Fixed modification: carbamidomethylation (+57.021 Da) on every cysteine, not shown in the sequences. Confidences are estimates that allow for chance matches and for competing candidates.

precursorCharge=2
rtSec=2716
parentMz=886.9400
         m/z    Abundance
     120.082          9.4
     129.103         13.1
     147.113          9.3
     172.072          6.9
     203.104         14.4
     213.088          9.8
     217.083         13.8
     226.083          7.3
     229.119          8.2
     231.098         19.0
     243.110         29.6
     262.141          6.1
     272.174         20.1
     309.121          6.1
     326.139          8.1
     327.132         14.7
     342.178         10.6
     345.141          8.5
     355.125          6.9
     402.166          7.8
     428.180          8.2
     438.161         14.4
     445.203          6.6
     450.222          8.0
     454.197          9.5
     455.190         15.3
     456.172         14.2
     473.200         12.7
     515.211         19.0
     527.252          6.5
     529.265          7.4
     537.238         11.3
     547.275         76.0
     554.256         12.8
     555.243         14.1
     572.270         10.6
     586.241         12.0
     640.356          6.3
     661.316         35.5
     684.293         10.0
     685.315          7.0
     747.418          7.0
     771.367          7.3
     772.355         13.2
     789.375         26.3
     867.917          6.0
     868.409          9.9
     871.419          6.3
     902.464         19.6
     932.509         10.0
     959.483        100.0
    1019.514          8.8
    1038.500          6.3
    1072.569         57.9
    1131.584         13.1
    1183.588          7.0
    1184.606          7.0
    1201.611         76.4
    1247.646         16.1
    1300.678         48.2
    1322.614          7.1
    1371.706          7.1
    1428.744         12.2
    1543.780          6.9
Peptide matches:
* TENGAVELGIQNPSTDK (confident, 99%)
PTMs: none
Formula: C73H121N21O30
Monoisotopic mass: 1771.8588 Da
Intensity explained: 74%
Protein match: Myosin light chain kinase 2, skeletal/cardiac muscle (MYLK2, Q9H1R3)
Precursor neutral mass: 1771.865 Da
Order not shown by the fragments: T1-E2, S14-T15
Ions assigned: 129.103: y1-H2O, 147.113: y1, 172.072: int(NG), 203.104: a2, 213.088: b2-H2O, 217.083: int(TD), 229.119: int(VE), 231.098: b2, 243.110: int(QN), 262.141: y2, 327.132: b3-H2O, 342.178: int(NGAV), 345.141: b3, 402.166: b4, 445.203: a5, 450.222: y4, 455.190: b5-H2O, 456.172: b5-NH3, 473.200: b5, 529.265: y5-H2O, 547.275: y5, 554.256: b6-H2O, 555.243: b6-NH3, 572.270: b6, 661.316: y6, 771.367: y7-H2O, 772.355: y7-NH3, 789.375: y7, 871.419: b9, 902.464: y8, 959.483: y9, 1072.569: y10, 1201.611: y11, 1300.678: y12, 1371.706: y13, 1428.744: y14

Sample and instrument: The material is from Homo sapiens. Fragmented using HCD.